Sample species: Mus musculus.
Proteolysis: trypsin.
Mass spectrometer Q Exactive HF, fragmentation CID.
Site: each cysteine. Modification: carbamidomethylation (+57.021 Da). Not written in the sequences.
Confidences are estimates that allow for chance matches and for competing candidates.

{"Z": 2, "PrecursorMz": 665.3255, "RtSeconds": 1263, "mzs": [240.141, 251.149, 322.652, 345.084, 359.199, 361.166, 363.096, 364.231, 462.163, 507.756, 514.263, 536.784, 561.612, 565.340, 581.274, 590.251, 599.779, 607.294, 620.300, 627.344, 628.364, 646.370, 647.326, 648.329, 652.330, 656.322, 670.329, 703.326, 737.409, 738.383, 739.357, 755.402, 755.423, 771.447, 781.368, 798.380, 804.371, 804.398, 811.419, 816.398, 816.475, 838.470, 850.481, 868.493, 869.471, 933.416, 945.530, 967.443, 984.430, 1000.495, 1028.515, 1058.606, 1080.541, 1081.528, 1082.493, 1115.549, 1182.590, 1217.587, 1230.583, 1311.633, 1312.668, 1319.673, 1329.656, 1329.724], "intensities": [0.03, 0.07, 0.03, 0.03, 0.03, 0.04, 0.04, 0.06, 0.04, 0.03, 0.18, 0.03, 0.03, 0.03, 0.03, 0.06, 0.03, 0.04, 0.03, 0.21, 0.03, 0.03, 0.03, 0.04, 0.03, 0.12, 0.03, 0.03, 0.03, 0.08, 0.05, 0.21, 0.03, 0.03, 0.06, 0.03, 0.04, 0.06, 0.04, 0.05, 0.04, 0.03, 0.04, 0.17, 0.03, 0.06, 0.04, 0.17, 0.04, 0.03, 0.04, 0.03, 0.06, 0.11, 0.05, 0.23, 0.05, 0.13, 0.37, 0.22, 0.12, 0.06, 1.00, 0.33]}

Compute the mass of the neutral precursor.
Taking the proton mass 1.00728 off the m/z and then multiplying by 2 gives 1328.636 Da.

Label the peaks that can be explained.
514.263 [y4], 627.344 [y5 +L], 755.402 [y6 +Q], 868.493 [y7 +L], 1028.515 [y8 +C], 1115.549 [y9 +S], 1230.583 [y10 +D], 462.163 [b4], 816.398 [b7 +LQL], 1082.493 [b9 +HE], 359.199 [y3-18], 738.383 [y6-17], 850.481 [y7-18], 798.380 [b7-18], 656.322 [parent-18^2+], 345.084 [internal-DSC-18], 363.096 [internal-DSC]

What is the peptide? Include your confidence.
VDSCLQLHETK (near certain)

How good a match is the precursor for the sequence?
Using the theoretical m/z of 665.3270, one obtains an error of -2.3 ppm.

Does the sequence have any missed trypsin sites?
Zero.

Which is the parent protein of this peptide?
Long-chain specific acyl-CoA dehydrogenase, mitochondrial (Acadl, P51174), residues 348 to 358.